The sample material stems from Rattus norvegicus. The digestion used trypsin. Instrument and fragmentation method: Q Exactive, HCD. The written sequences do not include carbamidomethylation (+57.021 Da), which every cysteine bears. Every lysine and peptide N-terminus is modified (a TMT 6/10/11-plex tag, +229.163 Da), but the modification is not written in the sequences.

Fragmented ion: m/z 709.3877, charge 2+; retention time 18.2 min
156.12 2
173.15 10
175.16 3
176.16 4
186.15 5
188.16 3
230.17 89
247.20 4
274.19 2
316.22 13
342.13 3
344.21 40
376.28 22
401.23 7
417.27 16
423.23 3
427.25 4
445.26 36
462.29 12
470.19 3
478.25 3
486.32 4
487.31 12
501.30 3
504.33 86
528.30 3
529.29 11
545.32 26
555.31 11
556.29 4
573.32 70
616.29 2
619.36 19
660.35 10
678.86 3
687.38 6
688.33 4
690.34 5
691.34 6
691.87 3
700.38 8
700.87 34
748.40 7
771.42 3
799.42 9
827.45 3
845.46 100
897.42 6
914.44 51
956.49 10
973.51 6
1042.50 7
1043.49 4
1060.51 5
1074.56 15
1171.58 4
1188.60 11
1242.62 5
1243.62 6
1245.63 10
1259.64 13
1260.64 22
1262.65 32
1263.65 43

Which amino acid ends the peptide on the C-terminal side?
Lysine, i.e. K.

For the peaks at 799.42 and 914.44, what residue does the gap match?
The peaks are 115.02 apart, matching aspartate (D) with residue mass 115.03.

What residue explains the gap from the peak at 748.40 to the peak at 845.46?
The spacing comes out at 97.06. That corresponds to proline (P), residue mass 97.05.

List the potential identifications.
NTQPEDQK
Confidence in the match: very strong, 99%
Alternative assignments: none

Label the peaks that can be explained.
230.17 tag ion; 316.22 a1; 342.13 int PED; 344.21 b1; 376.28 y1; 417.27 a2; 423.23 y5(2+); 427.25 b2-18; 445.26 b2; 470.19 int QPED; 478.25 y6-18(2+); 486.32 y2-18; 487.31 y2-17; 504.33 y2; 545.32 a3; 555.31 b3-18; 556.29 b3-17; 573.32 b3; 619.36 y3; 700.38 prec-18(2+); 700.87 prec-17(2+); 748.40 y4; 771.42 a5; 799.42 b5; 827.45 y5-18; 845.46 y5; 897.42 b6-17; 914.44 b6; 956.49 y6-17; 973.51 y6; 1042.50 b7; 1074.56 y7